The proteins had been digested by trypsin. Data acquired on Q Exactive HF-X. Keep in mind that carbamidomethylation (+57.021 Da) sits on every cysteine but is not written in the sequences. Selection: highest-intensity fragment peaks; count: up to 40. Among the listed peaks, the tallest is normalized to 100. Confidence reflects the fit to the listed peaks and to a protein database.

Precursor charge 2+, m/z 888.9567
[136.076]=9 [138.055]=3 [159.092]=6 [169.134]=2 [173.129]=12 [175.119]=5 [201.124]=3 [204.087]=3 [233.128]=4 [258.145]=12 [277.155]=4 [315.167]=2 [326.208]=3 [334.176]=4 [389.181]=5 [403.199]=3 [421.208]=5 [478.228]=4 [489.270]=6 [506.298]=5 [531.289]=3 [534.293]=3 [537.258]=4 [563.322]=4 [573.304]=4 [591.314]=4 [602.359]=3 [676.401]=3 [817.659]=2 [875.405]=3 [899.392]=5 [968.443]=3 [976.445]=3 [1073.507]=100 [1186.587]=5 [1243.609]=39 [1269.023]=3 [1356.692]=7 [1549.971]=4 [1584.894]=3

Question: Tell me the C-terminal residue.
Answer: R = arginine.

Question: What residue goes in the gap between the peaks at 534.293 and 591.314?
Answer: Observed 57.021, residue mass 57.021, matched to glycine (G).

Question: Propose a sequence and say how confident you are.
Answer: SGIYLGLPGCVEQLDR
Confidence in the match: very high, 99%

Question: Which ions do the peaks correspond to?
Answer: 175.119 = y1 +R, 531.289 = y4 +QLD, 976.445 = y8, 1073.507 = y9 +P, 537.258 = y9(2+), 1186.587 = y10 +L, 1243.609 = y11 +G, 1356.692 = y12 +L, 258.145 = b3 +SGI, 421.208 = b4 +Y, 534.293 = b5 +L, 591.314 = b6 +G, 403.199 = b4-H2O, 573.304 = b6-H2O, 506.298 = a5, 563.322 = a6, 277.155 = int IY, 334.176 = int GIY, 136.076 = Imm-Y

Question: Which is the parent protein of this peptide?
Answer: Endoplasmic reticulum resident protein 29 (724341, A0A7M7LSQ8), residues 136 to 151.

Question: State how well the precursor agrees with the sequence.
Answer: Computed m/z 888.9511, giving +6.3 ppm error.

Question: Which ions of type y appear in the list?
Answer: y1, y4, y8, y9, y10, y11 and y12.

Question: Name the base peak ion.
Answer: The signal at m/z 1073.507 corresponds to y9, namely the last 9 residues (PGCVEQLDR), charge 1+.